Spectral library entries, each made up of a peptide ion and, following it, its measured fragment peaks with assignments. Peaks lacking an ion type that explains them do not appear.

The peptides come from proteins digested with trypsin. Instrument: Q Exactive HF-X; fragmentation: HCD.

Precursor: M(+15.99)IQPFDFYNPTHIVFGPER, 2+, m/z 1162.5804
968.488; 100 "y(16)^2"
389.191; 79 "b(3)"
1152.632; 75 "y(10)"
1130.583; 72 "p-64^2"
704.382; 54 "y(6)"
1024.006; 52 "y(17)-17^2"
458.242; 42 "y(4)"
605.314; 42 "y(5)"
261.130; 38 "b(2)"
233.135; 37 "a(2)"
1266.676; 36 "y(11)"
1935.969; 31 "y(16)"
325.191; 31 "b(3)-64"
101.073; 24 "Imm-Q"
1023.512; 23 "y(17)-18^2"
817.469; 23 "y(7)"
1429.740; 22 "y(12)"
1576.817; 21 "y(13)"
175.121; 17 "y(1)"
1154.073; 15 "p-17^2"
954.530; 14 "y(8)"
784.339; 13 "internal PFDFYN"
788.914; 13 "y(13)^2"
1032.512; 12 "y(17)^2"
360.160; 12 "internal PFD"
1691.838; 10 "y(14)"
401.220; 10 "y(3)"
1620.780; 8 "b(13)"
748.340; 8 "b(6)"
895.411; 7 "b(7)"
959.975; 7 "y(16)-17^2"
670.293; 7 "internal PFDFY"
1058.481; 6 "b(8)"
Certainty: 99%

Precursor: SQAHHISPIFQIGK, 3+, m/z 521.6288
120.083; 100 "Imm-F"
129.104; 91 "y(1)-18"
110.073; 83 "Imm-H"
204.137; 79 "y(2)"
147.115; 77 "y(1)"
592.353; 53 "y(5)"
561.258; 47 "b(5)"
802.494; 45 "y(7)"
401.751; 42 "y(7)^2"
216.101; 39 "b(2)"
130.088; 37 "y(1)-17"
381.193; 36 "b(7)^2"
101.073; 29 "Imm-Q"
889.528; 25 "y(8)"
317.223; 25 "y(3)"
761.385; 24 "b(7)"
486.277; 23 "internal PIFQ"
337.679; 19 "b(6)^2"
429.719; 19 "b(8)^2"
Certainty: 99%